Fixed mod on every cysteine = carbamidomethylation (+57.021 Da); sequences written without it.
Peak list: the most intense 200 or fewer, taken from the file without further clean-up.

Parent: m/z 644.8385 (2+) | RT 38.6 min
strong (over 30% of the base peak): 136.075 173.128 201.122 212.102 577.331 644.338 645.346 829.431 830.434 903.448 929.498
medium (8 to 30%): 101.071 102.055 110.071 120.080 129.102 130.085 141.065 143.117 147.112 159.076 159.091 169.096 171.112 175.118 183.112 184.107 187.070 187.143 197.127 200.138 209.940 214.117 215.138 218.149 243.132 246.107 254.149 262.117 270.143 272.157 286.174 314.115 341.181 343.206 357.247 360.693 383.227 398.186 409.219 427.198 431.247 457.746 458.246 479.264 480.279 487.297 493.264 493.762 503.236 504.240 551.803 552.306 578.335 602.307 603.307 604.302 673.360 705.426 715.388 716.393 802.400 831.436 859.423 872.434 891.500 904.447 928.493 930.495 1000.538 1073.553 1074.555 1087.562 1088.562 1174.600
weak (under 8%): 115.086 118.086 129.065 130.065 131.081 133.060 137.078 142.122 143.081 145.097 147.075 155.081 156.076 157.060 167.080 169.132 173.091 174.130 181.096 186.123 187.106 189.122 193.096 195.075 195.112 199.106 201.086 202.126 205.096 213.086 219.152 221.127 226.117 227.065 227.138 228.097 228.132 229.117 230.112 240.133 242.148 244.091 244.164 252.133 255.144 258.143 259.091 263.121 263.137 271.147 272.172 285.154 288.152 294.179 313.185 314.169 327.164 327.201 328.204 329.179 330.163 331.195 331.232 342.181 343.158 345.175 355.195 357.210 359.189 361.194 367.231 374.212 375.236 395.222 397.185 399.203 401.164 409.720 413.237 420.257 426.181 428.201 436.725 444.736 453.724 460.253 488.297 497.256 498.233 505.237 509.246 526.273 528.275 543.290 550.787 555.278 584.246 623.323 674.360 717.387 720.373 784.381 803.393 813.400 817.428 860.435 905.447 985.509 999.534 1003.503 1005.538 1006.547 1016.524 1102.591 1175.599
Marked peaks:
m/z 118.086: y1
m/z 159.076: a2
m/z 159.091: imm W
m/z 171.112: y2-H2O
m/z 187.070: b2
m/z 189.122: y2
m/z 286.174: y3
m/z 383.227: y4
m/z 453.724: b8^2
m/z 480.279: y5
m/z 543.290: y10-NH3^2
m/z 551.803: y10^2
m/z 552.306: y10^2+i
m/z 577.331: y6
m/z 578.335: y6+i
m/z 584.246: b5
m/z 705.426: y7
m/z 891.500: y8
m/z 1005.538: y9
m/z 1006.547: y9+i
m/z 1102.591: y10
Candidate: ADPNWKPPPPAV (prob. 99%)
Mods: none
Molecular formula: C61H89N15O16
Backbone bonds with an ion: 10 of 11
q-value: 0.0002
Measured neutral mass: 1287.662 Da
Peptide ends: one end was not made by the enzyme
Order not fixed by the main ion series: A1-D2

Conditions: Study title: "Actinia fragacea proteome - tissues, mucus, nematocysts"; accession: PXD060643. This sample is of Actinia fragacea origin. Digestion enzyme: trypsin. Acquisition was done on Q Exactive HF.